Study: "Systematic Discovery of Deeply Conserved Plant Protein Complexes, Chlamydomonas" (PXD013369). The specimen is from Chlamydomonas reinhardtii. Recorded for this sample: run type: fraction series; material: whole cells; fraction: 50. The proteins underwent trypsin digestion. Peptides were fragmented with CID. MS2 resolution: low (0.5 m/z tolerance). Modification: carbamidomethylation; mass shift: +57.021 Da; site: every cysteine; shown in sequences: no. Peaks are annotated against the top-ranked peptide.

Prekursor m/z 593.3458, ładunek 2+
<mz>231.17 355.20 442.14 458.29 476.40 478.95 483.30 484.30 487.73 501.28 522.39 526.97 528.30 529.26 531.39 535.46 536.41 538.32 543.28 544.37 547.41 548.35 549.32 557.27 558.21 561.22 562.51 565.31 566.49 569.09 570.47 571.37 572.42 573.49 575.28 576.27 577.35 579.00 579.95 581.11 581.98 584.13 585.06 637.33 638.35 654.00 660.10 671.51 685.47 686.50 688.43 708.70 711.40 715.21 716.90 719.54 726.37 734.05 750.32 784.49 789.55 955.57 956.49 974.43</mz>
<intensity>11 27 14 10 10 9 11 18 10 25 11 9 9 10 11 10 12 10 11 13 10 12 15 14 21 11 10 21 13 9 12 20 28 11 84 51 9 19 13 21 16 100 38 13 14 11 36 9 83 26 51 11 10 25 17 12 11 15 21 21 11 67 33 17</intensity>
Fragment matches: 458.29 = y4+; 572.42 = y5+ +N; 685.47 = y6+ +I; 784.49 = y7+ +V; 955.57 = y9+ +GN; 231.17 = b2+ +TE; 501.28 = b5+ +GNV; 483.30 = b5-H2O+; 584.13 = precursor-H2O++; 573.49 = y5+ iso1; 686.50 = y6+ iso1; 956.49 = y9+ iso1
Putative IDs:
#1 TEGNVINLVVK, 99%
Mods: none | Chemical formula: C52H92N14O17 | Theoretical neutral mass: 1184.6765 Da | Mass error: +0.5 ppm | Explained intensity: 32% | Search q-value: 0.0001